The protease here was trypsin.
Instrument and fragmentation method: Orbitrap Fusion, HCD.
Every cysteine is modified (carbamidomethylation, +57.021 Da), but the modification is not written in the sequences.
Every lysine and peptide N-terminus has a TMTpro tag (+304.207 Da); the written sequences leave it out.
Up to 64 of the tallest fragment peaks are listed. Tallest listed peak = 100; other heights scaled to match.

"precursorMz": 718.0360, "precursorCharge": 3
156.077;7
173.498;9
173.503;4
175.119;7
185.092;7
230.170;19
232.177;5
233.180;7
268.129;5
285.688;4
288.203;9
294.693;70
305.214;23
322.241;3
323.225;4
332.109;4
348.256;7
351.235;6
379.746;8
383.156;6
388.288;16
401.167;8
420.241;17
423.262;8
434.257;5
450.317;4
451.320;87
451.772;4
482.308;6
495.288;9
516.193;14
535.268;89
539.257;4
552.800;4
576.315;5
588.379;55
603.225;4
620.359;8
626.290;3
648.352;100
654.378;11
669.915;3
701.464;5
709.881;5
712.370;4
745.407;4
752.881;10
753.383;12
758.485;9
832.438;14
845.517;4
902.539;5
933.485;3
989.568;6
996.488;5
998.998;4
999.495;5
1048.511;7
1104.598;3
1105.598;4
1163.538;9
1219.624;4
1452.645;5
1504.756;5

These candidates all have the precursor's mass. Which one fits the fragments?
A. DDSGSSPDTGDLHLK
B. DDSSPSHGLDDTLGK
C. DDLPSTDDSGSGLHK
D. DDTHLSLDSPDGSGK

Choose C, DDLPSTDDSGSGLHK.

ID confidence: 99%
What each peak is: 451.32 (y1), 588.38 (y2), 294.69 (y2++), 701.46 (y3), 351.24 (y3++), 758.49 (y4), 379.75 (y4++), 845.52 (y5), 423.26 (y5++), 902.54 (y6), 451.77 (y6++), 989.57 (y7), 495.29 (y7++), 1104.60 (y8), 552.80 (y8++), 1219.62 (y9), 1504.76 (y12), 752.88 (y12++), 420.24 (b1), 535.27 (b2), 648.35 (b3), 745.41 (b4), 832.44 (b5), 933.49 (b6), 1048.51 (b7), 1163.54 (b8), 620.36 (a3), 712.37 (precursor-NH3+++), 185.09 (internal-PS), 332.11 (internal-TDD), 401.17 (internal-PSTD), 516.19 (internal-PSTDD), 603.23 (internal-PSTDDS), 305.21 (cleaved tag), 753.38 (y12++ iso1), 1105.60 (y8 iso1)